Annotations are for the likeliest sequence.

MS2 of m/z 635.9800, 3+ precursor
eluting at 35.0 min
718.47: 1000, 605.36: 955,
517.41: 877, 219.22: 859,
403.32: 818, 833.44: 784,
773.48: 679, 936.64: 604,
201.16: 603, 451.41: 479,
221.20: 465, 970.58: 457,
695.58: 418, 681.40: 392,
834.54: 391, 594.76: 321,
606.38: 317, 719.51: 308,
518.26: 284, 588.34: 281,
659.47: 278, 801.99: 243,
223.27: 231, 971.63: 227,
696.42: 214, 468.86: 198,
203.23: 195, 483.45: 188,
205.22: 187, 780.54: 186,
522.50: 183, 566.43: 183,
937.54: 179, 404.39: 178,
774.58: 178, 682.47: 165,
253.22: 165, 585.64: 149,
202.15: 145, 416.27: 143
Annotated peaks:
m/z 403.32: y3 +VER
m/z 605.36: y5 +SD
m/z 718.47: y6 +I
m/z 833.44: y7 +D
m/z 970.58: y8 +H
m/z 695.58: y12(2+)
m/z 517.41: b2 +[+304.2054]-PD
m/z 659.47: b4 +AA
m/z 773.48: b5 +N
m/z 936.64: b6 +Y
m/z 468.86: b6(2+)
m/z 594.76: b8(2+) +HD
m/z 801.99: b12(2+)
m/z 588.34: b3 or y5-NH3
m/z 404.39: y3 iso1
m/z 606.38: y5 iso1
m/z 719.51: y6 iso1
m/z 774.58: b5 iso1
m/z 834.54: y7 iso1
m/z 937.54: b6 iso1
m/z 971.63: y8 iso1
Candidates: {"[+304.2054]-PDAANYHDISDVER": "confident"}
Molecular formula: C74[13C]7H124N23[15N]O29
Share of listed intensity explained: 64%
Bonds covered: 9 of 13
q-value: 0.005
Cleavage: one end was not made by the enzyme

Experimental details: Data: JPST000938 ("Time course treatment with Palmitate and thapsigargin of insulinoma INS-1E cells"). The sample is from Rattus rattus. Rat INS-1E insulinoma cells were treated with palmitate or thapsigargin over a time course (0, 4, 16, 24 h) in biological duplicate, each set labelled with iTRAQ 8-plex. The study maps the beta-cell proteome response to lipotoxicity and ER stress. The sample: material: INS-1E insulinoma cells; strain: INS-1E. The digesting enzyme was trypsin. Fragmentation by CID; spectra measured on LTQ Orbitrap Velos. MS2 resolution: low (0.5 m/z tolerance).